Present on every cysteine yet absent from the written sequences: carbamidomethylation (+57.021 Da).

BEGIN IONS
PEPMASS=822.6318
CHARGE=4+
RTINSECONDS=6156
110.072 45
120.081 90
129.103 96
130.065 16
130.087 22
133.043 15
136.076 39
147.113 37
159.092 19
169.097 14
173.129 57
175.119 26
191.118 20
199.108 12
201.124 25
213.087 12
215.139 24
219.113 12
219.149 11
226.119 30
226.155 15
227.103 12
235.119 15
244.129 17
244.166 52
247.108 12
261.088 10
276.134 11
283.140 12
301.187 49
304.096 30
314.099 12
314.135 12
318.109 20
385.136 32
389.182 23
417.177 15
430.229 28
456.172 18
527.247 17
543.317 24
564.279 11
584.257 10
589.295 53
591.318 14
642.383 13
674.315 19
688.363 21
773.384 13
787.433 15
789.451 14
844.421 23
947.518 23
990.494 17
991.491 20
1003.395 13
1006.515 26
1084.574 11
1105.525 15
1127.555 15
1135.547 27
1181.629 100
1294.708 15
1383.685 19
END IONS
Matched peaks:
* 147.113 = y(1) +K
* 990.494 = y(8)
* 1127.555 = y(9) +H
* 564.279 = y(9)^2
* 304.096 = b(3) +DGM
* 1003.395 = b(9)
* 129.103 = y(1)-H2O
* 130.087 = y(1)-NH3
* 283.140 = internal NPA
* 456.172 = internal DNPE
* 110.072 = imm(H)
* 120.081 = imm(F)
* 136.076 = imm(Y)
* 991.491 = y(8) isotope
Putative peptide: DGMVSFHDNPEKYNNPAMLHNIDQEMLK - 0.60
Observed mass: 3286.498 Da

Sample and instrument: The sample material stems from Mus musculus. Sample conditions: strain: C57BL/6J; material: isolated lung alveolar type 2 cells; genotype: Sftpc I73T knock-in with Emc3 deletion in AT2 cells (I73T/CreERT;Emc3 flox/flox). Proteolytic enzyme: trypsin. MS/MS on Q Exactive HF, fragmentation by HCD.